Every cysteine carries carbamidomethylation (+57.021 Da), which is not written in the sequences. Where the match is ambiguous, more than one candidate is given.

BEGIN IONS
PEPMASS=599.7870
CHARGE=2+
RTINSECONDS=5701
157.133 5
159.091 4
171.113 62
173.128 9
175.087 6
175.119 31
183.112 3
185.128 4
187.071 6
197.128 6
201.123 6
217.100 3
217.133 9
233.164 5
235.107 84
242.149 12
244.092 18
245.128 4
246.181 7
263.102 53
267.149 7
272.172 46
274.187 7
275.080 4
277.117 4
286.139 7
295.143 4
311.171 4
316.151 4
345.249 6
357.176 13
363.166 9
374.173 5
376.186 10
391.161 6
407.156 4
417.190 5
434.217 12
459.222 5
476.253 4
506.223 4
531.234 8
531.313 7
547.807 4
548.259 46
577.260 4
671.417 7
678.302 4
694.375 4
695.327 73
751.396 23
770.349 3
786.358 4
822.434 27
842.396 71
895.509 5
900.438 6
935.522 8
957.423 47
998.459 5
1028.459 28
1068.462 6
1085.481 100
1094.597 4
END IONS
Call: IGADFFNCVR
Est. probability: 0.99
Calculated mass: 1197.5601 Da | Explained intensity: 71% | Backbone bonds with an ion: 9 of 9 | Observed mass: 1197.559 Da
Fragment annotation: 175.12 -> y1 | 274.19 -> y2 | 434.22 -> y3 | 548.26 -> y4 | 695.33 -> y5 | 842.40 -> y6 | 957.42 -> y7 | 1028.46 -> y8 | 1085.48 -> y9 | 171.11 -> b2 | 242.15 -> b3 | 357.18 -> b4 | 417.19 -> y3-NH3 | 531.23 -> y4-NH3 | 678.30 -> y5-NH3 | 506.22 -> y8-NH3++ | 1068.46 -> y9-NH3 | 187.07 -> int(AD) | 235.11 -> int(DF-CO) | 244.09 -> int(GAD) | 263.10 -> int(DF) | 267.15 -> int(FF-CO) | 275.08 -> int(NC) | 295.14 -> int(FF) | 391.16 -> int(GADF)

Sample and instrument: Species listed for the study: Alteromonas macleodii and Ruegeria pomeroyi DSS-3. Sample details: strain: DSS-3; material: cells; medium: acetate. The sample was digested using trypsin. Spectra from Orbitrap Fusion.